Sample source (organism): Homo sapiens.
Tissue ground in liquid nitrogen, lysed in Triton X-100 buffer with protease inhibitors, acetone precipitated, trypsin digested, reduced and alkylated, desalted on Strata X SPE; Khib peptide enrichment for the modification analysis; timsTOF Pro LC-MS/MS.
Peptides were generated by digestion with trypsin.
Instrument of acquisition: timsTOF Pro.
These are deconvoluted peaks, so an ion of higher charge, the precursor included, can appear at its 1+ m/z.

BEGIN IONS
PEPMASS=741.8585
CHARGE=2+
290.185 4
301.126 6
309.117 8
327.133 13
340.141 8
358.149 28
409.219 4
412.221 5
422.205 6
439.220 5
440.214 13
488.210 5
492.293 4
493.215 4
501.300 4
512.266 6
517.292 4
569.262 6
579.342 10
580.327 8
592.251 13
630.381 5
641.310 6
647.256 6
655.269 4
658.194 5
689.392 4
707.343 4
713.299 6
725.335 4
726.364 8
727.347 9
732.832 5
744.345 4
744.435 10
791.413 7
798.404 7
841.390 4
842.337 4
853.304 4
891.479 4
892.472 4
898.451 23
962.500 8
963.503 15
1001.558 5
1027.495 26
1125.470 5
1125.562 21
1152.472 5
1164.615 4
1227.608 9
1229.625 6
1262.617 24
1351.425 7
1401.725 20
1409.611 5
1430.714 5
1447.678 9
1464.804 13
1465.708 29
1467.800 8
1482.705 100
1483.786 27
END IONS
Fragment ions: 517.292 y(5), 630.381 y(6) +L, 962.500 y(9) +ATC(cam), 1125.562 y(10) +Y, 1262.617 y(11) +H, 358.149 b(3) +GYH, 592.251 b(5) +YA, 1152.472 b(10), 340.141 b(3)-H2O, 1482.705 parent
Call: GYHYATC(cam)LEGALK, probability 99%
Modifications: carbamidomethylation on C7
Precursor error: +3.5 ppm
Intensity explained: 33%
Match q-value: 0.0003
Observed mass: 1481.702 Da